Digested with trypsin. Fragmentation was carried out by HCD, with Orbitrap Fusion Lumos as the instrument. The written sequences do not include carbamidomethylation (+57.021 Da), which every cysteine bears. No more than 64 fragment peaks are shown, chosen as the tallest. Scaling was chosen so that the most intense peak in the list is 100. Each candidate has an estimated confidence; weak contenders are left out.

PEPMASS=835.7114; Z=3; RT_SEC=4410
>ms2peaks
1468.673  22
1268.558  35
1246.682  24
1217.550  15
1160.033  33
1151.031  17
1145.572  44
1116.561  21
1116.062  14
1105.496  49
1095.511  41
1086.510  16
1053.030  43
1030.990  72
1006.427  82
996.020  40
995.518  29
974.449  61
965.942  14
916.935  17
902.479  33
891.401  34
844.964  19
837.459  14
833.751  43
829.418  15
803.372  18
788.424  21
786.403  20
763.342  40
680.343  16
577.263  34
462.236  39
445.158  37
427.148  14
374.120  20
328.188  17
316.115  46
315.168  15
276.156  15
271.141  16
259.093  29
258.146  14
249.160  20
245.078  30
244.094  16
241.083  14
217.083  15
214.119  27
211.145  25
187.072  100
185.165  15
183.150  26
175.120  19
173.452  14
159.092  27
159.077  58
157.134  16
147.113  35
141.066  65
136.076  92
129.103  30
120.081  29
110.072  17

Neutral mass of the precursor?
Neutral mass: 2504.112 Da; formula: (m/z − 1.00728) × 3.

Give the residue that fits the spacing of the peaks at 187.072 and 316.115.
Difference 129.043, in line with glutamate (E) (residue mass 129.043).

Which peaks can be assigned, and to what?
110.07 immonium H, 129.10 y1-H2O, 136.08 immonium Y, 147.11 y1, 159.08 a2, 159.09 immonium W, 187.07 b2, 217.08 int(DE-CO), 241.08 int(EE-H2O), 244.09 int(DQ), 245.08 int(DE), 258.15 y2-H2O, 259.09 int(EE), 276.16 y2, 316.12 b3, 374.12 int(DEE), 427.15 b4-H2O, 445.16 b4, 462.24 y3, 577.26 y4, 763.34 y5, 803.37 y12++, 891.40 y6, 916.94 y14++, 965.94 y15-NH3++, 974.45 y15++, 1006.43 y7, 1030.99 y16++, 1086.51 y17-H2O++, 1095.51 y17++, 1105.50 y8, 1151.03 y18-H2O++, 1160.03 y18++, 1217.55 y19++, 1268.56 y9, 1468.67 y11

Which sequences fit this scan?
ADEELDNLHSLYVDQWDWEK (99%)